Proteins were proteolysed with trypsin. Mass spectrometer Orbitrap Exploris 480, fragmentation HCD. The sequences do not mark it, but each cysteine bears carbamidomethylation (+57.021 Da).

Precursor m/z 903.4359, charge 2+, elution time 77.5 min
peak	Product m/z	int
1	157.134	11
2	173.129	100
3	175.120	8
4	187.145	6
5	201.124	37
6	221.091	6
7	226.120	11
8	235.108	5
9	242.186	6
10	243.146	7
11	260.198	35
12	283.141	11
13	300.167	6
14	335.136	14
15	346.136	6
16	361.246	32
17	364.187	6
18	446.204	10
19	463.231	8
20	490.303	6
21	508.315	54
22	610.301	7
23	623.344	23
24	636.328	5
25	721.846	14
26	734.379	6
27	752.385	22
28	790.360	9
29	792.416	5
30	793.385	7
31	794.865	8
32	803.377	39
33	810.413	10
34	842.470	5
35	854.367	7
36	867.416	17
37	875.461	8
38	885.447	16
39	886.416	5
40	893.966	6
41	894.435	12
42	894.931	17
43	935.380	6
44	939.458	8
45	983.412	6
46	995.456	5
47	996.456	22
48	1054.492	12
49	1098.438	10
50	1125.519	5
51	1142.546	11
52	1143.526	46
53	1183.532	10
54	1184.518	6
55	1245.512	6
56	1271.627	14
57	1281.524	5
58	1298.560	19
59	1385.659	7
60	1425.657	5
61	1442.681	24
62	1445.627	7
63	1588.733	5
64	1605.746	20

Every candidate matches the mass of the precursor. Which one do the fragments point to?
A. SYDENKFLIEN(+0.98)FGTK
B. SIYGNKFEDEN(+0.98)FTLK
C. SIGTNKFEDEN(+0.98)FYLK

Which one? B, SIYGNKFEDEN(+0.98)FTLK. b and y ions matched to peaks: 0 for A, 22 for B and 4 for C.

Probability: 99%
Explained peaks: 260.198 [y2] | 361.246 [y3] | 508.315 [y4] | 623.344 [y5] | 752.385 [y6] | 867.416 [y7] | 996.456 [y8] | 1143.526 [y9] | 1271.627 [y10] | 1385.659 [y11] | 1442.681 [y12] | 721.846 [y12(2+)] | 1605.746 [y13] | 803.377 [y13(2+)] | 201.124 [b2] | 364.187 [b3] | 810.413 [b7] | 939.458 [b8] | 1054.492 [b9] | 1183.532 [b10] | 1298.560 [b11] | 1445.627 [b12] | 242.186 [y2-H2O] | 490.303 [y4-H2O] | 734.379 [y6-H2O] | 1125.519 [y9-H2O] | 1425.657 [y12-NH3] | 1588.733 [y13-NH3] | 794.865 [y13-NH3(2+)] | 793.385 [b7-NH3] | 1281.524 [b11-NH3] | 173.129 [a2] | 894.435 [precursor-H2O(2+)] | 894.931 [precursor-NH3(2+)] | 221.091 [YG internal] | 243.146 [NK internal] | 300.167 [GNK internal] | 335.136 [YGN internal] | 463.231 [YGNK internal]